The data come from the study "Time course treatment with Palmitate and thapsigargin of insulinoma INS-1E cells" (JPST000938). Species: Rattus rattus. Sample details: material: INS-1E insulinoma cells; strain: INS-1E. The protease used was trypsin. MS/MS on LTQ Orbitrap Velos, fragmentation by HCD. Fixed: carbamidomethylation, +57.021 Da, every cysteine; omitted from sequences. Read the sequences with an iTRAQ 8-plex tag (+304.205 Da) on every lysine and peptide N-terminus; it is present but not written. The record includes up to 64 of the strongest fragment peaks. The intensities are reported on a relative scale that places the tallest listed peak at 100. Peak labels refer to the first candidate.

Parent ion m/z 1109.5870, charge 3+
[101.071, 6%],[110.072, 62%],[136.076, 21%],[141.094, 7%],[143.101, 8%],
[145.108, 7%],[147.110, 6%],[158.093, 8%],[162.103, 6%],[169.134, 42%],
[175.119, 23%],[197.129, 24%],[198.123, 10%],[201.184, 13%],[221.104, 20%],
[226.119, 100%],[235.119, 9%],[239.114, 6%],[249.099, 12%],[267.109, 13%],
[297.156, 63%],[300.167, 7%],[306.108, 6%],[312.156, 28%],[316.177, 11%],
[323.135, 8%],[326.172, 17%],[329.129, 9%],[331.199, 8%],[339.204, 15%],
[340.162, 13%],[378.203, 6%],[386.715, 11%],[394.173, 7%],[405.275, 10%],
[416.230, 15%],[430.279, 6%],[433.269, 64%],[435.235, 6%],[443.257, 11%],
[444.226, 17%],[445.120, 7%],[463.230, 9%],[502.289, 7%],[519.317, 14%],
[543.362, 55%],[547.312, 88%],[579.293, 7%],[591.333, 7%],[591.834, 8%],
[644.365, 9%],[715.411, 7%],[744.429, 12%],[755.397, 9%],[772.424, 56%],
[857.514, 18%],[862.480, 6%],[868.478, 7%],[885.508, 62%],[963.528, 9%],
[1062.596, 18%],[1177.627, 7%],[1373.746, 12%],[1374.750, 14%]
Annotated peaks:
y1 +R 175.12
y4 +LAA 430.28
y5 +I 543.36
y7 +GD 715.41
y8 +F 862.48
y9 +T 963.53
y10 +V 1062.60
y11 +D 1177.63
y13 +PV 1373.75
b1 +Q 433.27
b2 +N 547.31
b3 +P 644.37
b4 +Q 772.42
b5 +L 885.51
y1-NH3 158.09
y3-NH3 300.17
b4-NH3 755.40
b5-NH3 868.48
a1 405.28
a2 519.32
a4 744.43
a5 857.51
int(PV-CO) 169.13
int(PV) 197.13
int(PQ-CO) 198.12
int(PQ) 226.12
int(HP) 235.12
int(EH-CO) 239.11
int(EH-H2O) 249.10
int(EH) 267.11
int(PQA) 297.16
int(PVD) 312.16
int(PVE) 326.17
int(PQL) 339.20
int(NPQ) 340.16
int(PQAF) 444.23
int(PVEH) 463.23
imm(Q) 101.07
imm(H) 110.07
imm(Y) 136.08
y13 M+1 1374.75
Match: QNPQLPQAFYPVEHPVDVTFGDILAAR
Match confidence: confident, 99%
Lower-ranked matches: none
Modifications: only the fixed ones
Elemental formula: C146[13C]7H232N39[15N]O43
Monoisotopic mass: 3325.7402 Da
Mass error: -0.3 ppm
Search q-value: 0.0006
Protein: Peptidylglycine alpha-amidating monooxygenase (Pam, P14925)